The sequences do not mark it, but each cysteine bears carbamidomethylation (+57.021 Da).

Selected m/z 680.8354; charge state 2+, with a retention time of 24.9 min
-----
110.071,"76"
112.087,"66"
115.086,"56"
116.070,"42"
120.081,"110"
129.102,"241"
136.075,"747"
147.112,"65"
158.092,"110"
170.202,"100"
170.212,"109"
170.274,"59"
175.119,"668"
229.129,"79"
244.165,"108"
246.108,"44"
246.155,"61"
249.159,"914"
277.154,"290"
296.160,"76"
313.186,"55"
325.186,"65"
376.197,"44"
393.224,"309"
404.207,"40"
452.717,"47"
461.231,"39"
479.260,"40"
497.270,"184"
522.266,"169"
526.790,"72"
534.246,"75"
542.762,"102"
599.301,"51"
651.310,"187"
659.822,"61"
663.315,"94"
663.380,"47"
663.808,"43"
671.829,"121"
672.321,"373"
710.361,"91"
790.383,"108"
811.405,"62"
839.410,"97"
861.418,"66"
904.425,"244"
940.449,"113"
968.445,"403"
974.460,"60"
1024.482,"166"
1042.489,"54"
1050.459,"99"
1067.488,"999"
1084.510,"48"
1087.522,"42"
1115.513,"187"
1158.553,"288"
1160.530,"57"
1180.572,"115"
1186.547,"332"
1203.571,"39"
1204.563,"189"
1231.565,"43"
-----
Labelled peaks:
mz,ion
112.09,immonium R-NH3
120.08,immonium F
136.08,immonium Y
158.09,y(1)-NH3
175.12,y(1)
229.13,y(2)-NH3
246.16,y(2)
249.16,a(2)
277.15,b(2)
376.20,y(3)-NH3
393.22,y(3)
404.21,y(6)²⁺
452.72,y(7)-NH3²⁺
461.23,y(7)²⁺
522.27,y(4)
534.25,y(8)-NH3²⁺
542.76,y(8)²⁺
599.30,y(9)²⁺
651.31,y(5)
671.83,p-H2O²⁺
672.32,p-NH3²⁺
710.36,b(5)
790.38,y(6)-NH3
811.41,a(6)
839.41,b(6)
904.43,y(7)-NH3
940.45,a(7)
968.45,b(7)
1067.49,y(8)-NH3
1084.51,y(8)
1087.52,a(8)
1115.51,b(8)
1158.55,a(9)
1180.57,y(9)-NH3
1186.55,b(9)
Best hit: YIYNREEFAR
Chance of being right: 99%
Formula: C62H89N17O18
Theoretical neutral mass: 1359.6571 Da
Share of listed intensity explained: 76%
Bonds covered: 9 of 9
Source protein: HLA class II histocompatibility antigen, DP beta 1 chain (HLA-DPB1, P04440)
Location: 57-66
Residues whose order the peaks leave open: none

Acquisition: Sample origin: Homo sapiens. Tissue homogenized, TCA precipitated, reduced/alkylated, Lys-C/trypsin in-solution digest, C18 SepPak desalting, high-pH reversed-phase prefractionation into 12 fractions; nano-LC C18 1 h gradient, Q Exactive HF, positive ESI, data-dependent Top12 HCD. The peptides come from proteins digested with trypsin. Fragmentation method: HCD.